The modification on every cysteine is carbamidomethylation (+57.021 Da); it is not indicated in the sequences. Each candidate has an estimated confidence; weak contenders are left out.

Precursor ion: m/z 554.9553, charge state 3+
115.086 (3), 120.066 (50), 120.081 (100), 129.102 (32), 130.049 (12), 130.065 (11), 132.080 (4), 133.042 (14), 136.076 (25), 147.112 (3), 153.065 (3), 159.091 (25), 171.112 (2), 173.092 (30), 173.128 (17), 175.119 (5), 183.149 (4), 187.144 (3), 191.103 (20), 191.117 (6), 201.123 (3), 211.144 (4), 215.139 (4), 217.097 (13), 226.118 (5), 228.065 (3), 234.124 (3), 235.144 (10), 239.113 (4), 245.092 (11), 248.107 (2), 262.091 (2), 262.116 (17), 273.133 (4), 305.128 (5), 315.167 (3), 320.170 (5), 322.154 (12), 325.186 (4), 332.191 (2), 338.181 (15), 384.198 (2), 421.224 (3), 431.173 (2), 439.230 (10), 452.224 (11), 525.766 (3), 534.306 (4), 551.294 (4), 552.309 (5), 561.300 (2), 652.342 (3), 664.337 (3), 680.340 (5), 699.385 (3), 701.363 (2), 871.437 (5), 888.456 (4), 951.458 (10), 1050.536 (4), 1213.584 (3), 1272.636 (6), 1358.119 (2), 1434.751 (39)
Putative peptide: SLHTLFGDKLCTVAT
Est. probability: 0.99
PTMs: only the fixed ones | Molecular formula: C73H119N19O23S | Explained intensity: 48% | Bond coverage: 10 of 14 | From protein: Albumin (ALB, P02768) | Residues: 89-103 | Species: Homo sapiens | Cleavage: one end was not made by the enzyme
Peaks accounted for:
ion	m/z
y1	120.066
immonium F	120.081
immonium C(cam)	133.042
int VA	171.112
y2-18	173.092
a2	173.128
int TL-28	187.144
y2	191.103
b2	201.123
int TL	215.139
int HT	239.113
b3-18	320.170
b3	338.181
b4-18	421.224
b4	439.230
b5-18	534.306
b5	552.309
y6	664.337
b6	699.385
b8	871.437
b11	1272.636

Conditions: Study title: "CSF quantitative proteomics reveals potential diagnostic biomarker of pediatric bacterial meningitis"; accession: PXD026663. Sample origin: Homo sapiens. Sample details: material: cerebrospinal fluid. The proteins were cleaved with trypsin. Acquired on Q Exactive. Peaks come from MaxQuant's processed lists, in which most multiply charged fragments are given as 1+.